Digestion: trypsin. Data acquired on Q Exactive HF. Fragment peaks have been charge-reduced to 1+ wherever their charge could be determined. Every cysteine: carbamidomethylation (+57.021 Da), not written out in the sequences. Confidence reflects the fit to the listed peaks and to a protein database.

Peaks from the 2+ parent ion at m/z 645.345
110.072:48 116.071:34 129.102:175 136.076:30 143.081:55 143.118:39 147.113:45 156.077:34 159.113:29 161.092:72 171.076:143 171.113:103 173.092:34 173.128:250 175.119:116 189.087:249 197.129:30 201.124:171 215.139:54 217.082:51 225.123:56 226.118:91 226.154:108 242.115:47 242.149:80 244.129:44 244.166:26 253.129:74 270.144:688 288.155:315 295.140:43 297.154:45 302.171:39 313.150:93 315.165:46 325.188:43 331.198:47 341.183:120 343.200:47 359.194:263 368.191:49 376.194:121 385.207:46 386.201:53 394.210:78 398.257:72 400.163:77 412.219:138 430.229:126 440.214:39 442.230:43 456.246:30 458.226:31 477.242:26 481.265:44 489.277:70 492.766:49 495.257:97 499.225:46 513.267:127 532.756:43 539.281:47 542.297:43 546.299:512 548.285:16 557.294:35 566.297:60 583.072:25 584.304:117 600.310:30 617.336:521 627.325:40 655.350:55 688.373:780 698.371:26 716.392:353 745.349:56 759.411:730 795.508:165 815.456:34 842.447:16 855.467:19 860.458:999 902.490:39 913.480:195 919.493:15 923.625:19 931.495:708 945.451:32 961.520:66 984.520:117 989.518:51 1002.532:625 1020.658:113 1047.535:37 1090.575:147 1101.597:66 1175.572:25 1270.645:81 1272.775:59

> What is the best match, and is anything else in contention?
STVAATAAAGINSR, 0.99

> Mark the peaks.
175.119: y1, 376.194: y3, 489.277: y4, 546.299: y5, 617.336: y6, 688.373: y7, 759.411: y8, 860.458: y9, 931.495: y10, 1002.532: y11, 1101.597: y12, 189.087: b2, 288.155: b3, 359.194: b4, 430.229: b5, 600.310: y6-NH3, 842.447: y9-H2O, 913.480: y10-H2O, 984.520: y11-H2O, 492.766: y11-H2O^2, 542.297: y12-H2O^2, 171.076: b2-H2O, 270.144: b3-H2O, 341.183: b4-H2O, 412.219: b5-H2O, 513.267: b6-H2O, 584.304: b7-H2O, 161.092: a2, 331.198: a4, 143.081: internal-AA, 143.118: internal-VA-CO, 171.113: internal-VA, 173.092: internal-AT, 173.128: internal-TV-CO, 201.124: internal-TV, 226.118: internal-AAT-H2O, 242.149: internal-VAA, 244.129: internal-AAT, 297.154: internal-INS-H2O, 315.165: internal-INS, 343.200: internal-TVAA

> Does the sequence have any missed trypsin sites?
Missed sites: 0.